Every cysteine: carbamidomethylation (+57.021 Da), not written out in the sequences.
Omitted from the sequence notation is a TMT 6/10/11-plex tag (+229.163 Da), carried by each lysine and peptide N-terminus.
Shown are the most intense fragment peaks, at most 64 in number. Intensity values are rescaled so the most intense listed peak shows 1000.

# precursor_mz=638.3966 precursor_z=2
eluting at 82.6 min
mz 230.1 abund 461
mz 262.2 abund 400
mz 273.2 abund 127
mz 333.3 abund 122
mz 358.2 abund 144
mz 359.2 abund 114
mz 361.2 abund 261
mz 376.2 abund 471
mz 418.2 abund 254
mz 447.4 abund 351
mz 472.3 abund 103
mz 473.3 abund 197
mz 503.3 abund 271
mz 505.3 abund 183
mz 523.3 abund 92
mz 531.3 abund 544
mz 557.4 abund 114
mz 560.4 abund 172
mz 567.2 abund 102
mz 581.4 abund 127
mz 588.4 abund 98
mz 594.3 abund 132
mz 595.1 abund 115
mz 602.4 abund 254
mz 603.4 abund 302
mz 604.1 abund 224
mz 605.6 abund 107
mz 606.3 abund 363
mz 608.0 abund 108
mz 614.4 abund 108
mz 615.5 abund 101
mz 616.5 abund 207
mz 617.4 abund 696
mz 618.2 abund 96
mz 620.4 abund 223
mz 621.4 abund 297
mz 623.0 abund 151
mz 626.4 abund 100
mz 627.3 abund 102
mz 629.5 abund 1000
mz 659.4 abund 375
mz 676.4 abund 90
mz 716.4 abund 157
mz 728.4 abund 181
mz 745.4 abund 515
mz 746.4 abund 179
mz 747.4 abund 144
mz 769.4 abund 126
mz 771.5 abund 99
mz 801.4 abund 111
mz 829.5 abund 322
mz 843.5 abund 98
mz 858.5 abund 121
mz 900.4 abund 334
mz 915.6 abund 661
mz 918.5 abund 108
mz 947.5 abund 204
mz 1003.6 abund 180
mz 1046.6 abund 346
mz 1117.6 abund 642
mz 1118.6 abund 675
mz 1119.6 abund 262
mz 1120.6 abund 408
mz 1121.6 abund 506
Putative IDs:
* MGIQGLAK (confident, 99%)
Theoretical neutral mass: 1274.7786 Da | Cleavages seen: 7 of 7 | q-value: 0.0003 | Protein: Flap endonuclease 1 (FEN1, P39748) | Location: 1-8 | Organism: Homo sapiens | Order not fixed by the main ion series: none
Explained peaks:
mz,ion
333.3,a1
358.2,y1-H2O
361.2,b1
376.2,y1
418.2,b2
447.4,y2
503.3,a3
531.3,b3
560.4,y3
617.4,y4
618.2,y4 iso1
629.5,precursor-H2O^2
659.4,b4
716.4,b5
728.4,y5-NH3
745.4,y5
746.4,y5 iso1
801.4,a6
829.5,b6
858.5,y6
900.4,b7
915.6,y7

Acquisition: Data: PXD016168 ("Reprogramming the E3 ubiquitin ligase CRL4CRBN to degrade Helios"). The sample comes from Homo sapiens. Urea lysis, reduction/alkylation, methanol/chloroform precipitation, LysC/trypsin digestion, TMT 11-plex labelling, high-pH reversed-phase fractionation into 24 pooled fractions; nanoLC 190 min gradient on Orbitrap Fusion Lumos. The sample: run type: fraction series; strain: Jurkat; material: cells; health: T-cell acute lymphoblastic leukemia cell line; time: 4 hours; tmt channels: vehicle (DMSO) x3, ALV1 1 µM, ALV2 1 µM; fraction: 5. Protease: trypsin. Fragmentation by CID; spectra measured on Orbitrap Fusion Lumos. Fragments were measured at unit resolution, so match them within 0.5 m/z.